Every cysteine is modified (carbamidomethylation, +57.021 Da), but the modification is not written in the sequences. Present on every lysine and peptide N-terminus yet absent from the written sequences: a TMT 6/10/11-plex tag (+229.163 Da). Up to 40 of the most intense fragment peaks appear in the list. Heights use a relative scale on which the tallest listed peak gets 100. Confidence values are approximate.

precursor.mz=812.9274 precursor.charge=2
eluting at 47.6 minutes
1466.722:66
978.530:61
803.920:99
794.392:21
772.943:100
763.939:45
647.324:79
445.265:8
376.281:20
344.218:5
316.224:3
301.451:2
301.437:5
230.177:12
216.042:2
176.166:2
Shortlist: {"NTSDFVY[Phospho]LK": "99%"}
Modified residues: phosphorylation on Y7
Formula: C66[13C]8H116N13[15N]2O23P
Calculated monoisotopic mass: 1623.8315 Da
Precursor mass error: +5.4 ppm
Backbone bonds with an ion: 5 of 8
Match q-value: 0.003
Protein: Disks large homolog 1 (DLG1, Q12959)
Location: 393-401
Precursor neutral mass: 1623.840 Da
Peak assignments: y1 376.281, y5 978.530, b1 344.218, b2 445.265, b4 647.324, b5 794.392, a1 316.224, precursor-98^2 763.939, precursor-18^2 803.920, Imm-Y(ph) 216.042

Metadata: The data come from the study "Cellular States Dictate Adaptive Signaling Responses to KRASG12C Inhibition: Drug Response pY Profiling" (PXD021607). Taxonomy: Homo sapiens. Enzymatic digestion was performed using trypsin. Measured on Q Exactive.